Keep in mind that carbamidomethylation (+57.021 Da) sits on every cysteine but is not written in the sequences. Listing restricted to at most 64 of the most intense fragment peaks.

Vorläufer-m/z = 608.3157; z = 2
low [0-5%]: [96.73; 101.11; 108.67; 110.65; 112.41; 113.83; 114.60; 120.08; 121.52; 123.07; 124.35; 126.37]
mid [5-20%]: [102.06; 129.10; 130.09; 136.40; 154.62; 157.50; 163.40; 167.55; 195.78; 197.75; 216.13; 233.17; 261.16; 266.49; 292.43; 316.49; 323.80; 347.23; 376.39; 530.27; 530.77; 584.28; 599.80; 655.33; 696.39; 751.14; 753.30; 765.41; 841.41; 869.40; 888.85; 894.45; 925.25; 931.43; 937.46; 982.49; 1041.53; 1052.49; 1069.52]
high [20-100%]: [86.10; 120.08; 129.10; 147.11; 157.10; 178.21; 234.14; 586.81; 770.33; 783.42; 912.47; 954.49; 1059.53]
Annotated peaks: no assignments
Proposed peptides: none found

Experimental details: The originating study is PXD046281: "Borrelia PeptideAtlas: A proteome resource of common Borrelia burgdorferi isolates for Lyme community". Organism: Borreliella burgdorferi. Experimental condition: run type: fraction series; strain: B31-5A4; extract: total proteome, high pH reversed-phase fractionation; fraction: fraction 1.